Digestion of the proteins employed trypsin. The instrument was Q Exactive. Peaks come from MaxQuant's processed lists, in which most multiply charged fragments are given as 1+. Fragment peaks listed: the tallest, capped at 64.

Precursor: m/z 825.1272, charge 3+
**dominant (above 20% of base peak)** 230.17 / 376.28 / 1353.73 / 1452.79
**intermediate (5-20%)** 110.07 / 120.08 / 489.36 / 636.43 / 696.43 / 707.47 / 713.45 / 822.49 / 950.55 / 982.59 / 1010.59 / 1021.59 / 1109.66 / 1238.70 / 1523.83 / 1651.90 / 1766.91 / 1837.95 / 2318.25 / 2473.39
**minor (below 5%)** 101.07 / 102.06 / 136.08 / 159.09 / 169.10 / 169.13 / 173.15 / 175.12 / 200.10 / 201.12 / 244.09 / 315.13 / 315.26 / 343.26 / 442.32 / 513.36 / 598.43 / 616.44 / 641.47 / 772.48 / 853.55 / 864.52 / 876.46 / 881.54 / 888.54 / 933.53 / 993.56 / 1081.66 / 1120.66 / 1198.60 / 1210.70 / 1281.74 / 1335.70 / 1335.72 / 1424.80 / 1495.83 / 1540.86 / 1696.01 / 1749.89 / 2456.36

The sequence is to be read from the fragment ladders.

The precursor ion (m/z 825.1272, charge 3+) has a neutral mass of 2472.360 Da.

y-ion ladder, read starting at the C-terminus, from H2O plus a proton (19.018):
y1 376.28: +357.26 = K(+229.16)
y2 489.36: +113.08 = L/I
y3 636.43: +147.07 = F
y4 707.47: +71.04 = A
y5 822.49: +115.02 = D
y6 950.55: +128.06 = Q
y7 1021.59: +71.04 = A
y8 1120.66: +99.07 = V
Taking the last y ion from MH+ leaves 1352.71 = a gap, not read here

From a start of one proton (1.007), the b ions read from the N-terminal end:
b1 343.26: +342.25 = L/I with the terminal +229.16
b2 442.32: +99.06 = V
b3 598.43: +156.11 = R
b4 713.45: +115.02 = D
b6 881.54: +168.09 = possibly A + P
b7 1010.59: +129.05 = E
b8 1109.66: +99.07 = V
b9 1238.70: +129.04 = E
b10 1353.73: +115.03 = D
b11 1452.79: +99.06 = V
b12 1523.83: +71.04 = A
b13 1651.90: +128.07 = Q
b14 1766.91: +115.01 = D
b15 1837.95: +71.04 = A
Mass difference, last b ion to MH+ minus H2O: 617.41 = a gap, not read here

What the steps support is [TMT6plex]-LVRD<gap 168.09>EVEDVAQDAFLK[TMT6plex]; they leave the rest open. Any L could be I.

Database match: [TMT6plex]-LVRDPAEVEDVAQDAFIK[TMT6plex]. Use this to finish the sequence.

The gap of 168.09 is PA, calculated 168.090.
The whole peptide comes to 2472.363 Da, against 2472.360 measured.

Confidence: 99%
Annotation: 101.07 immonium Q | 102.06 immonium E | 120.08 immonium F | 169.10 internal PA | 200.10 internal AQ | 230.17 tag ion | 244.09 internal QD | 315.13 internal AQD | 315.26 a1 | 343.26 b1 | 376.28 y1 | 442.32 b2 | 489.36 y2 | 598.43 b3 | 636.43 y3 | 696.43 b4-NH3 | 707.47 y4 | 713.45 b4 | 822.49 y5 | 853.55 a6 | 864.52 b6-NH3 | 881.54 b6 | 933.53 y6-NH3 | 950.55 y6 | 982.59 a7 | 993.56 b7-NH3 | 1010.59 b7 | 1021.59 y7 | 1081.66 a8 | 1109.66 b8 | 1120.66 y8 | 1210.70 a9 | 1238.70 b9 | 1335.72 b10-H2O | 1353.73 b10 | 1424.80 a11 | 1452.79 b11 | 1523.83 b12 | 1651.90 b13 | 1749.89 b14-NH3 | 1766.91 b14 | 1837.95 b15 | 2473.39 precursor